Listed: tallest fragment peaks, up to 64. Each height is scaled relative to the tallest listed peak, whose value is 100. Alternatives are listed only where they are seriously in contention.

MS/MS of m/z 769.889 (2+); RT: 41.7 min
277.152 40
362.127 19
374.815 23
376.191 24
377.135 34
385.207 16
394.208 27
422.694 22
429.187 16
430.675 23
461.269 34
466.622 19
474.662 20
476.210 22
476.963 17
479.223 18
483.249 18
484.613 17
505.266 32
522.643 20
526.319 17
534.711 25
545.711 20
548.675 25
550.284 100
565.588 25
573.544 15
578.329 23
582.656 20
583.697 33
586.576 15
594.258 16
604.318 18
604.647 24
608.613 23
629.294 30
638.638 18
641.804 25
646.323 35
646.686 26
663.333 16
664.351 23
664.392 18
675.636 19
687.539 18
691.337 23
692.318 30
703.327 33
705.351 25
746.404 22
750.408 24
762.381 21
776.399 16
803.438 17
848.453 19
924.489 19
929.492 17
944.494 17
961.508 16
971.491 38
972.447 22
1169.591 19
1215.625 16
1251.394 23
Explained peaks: 550.284 is y5, 848.453 is y8, 691.337 is b6, 646.323 is y6-H2O, 944.494 is y9-NH3, 971.491 is b9-H2O, 1169.591 is b11-H2O, 663.333 is a6
Top candidate: AVEDYLIANPTVYA 30% or AVEDYLLANPTVYA 30% or something else 40%
Neutral mass: 1537.763 Da

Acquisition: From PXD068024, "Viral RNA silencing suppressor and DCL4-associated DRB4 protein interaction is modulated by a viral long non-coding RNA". Sample from Nicotiana benthamiana. Experimental condition: material: leaf; treatment: TurboID-EYFP-p14 (bait); extract: streptavidin enrichment of biotinylated proteins; dose: 200 µM biotin; time: 40 h post-infiltration plus 6 h biotin; method: timsTOF Pro 2, DDA. The digestion used trypsin.